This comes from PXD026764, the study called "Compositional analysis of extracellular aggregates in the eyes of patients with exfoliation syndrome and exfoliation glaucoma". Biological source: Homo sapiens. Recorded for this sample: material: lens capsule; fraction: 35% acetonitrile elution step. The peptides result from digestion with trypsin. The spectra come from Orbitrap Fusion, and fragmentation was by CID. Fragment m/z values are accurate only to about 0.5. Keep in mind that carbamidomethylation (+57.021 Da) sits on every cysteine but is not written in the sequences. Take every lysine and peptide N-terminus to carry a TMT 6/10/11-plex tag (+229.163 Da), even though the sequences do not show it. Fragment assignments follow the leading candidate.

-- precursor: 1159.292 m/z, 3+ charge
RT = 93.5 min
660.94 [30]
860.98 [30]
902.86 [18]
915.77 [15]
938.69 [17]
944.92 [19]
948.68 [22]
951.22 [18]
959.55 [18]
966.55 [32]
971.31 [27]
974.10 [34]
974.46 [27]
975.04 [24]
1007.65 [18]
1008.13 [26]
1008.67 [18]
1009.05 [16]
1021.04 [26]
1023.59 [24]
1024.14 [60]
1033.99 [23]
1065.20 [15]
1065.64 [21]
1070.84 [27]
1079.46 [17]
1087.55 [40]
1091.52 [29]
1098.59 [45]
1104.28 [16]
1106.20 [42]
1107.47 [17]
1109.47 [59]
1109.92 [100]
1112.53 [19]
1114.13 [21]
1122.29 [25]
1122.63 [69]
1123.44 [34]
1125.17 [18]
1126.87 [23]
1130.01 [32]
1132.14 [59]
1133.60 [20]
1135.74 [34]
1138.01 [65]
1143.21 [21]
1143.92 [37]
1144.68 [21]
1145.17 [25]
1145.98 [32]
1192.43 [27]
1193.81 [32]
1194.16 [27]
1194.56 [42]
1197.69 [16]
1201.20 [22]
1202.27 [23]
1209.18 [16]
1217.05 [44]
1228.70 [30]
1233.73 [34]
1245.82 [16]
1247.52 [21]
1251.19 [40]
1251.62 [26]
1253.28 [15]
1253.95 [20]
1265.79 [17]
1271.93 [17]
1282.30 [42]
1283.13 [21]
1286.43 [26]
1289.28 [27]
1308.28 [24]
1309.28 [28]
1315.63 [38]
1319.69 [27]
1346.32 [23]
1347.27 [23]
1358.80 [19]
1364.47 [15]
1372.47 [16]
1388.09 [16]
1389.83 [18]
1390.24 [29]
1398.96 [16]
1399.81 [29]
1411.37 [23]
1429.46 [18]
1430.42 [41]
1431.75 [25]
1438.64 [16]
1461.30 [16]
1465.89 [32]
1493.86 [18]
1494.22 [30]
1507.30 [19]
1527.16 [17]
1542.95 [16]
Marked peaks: y7+ 974.46, y14++ 1008.13, y15++ 1065.64, b12++ 966.55, b13++ 1024.14, b16++ 1194.56, b17++ 1251.62, b18++ 1308.28, b19++ 1358.80, b22++ 1494.22
Peptide matches:
1. YSPYYNTIDDLKDQIVDLTVGNNK | 0.99
Molecular formula: C148[13C]12H250N33[15N]3O49
Calculated monoisotopic mass: 3474.8491 Da
Explained intensity: 11%
Cleavages seen: 9 of 23
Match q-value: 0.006
Protein match: Keratin, type I cytoskeletal 9 (KRT9, P35527)
Protein positions: 201-224
Species: Homo sapiens
Termini: one end was not made by the enzyme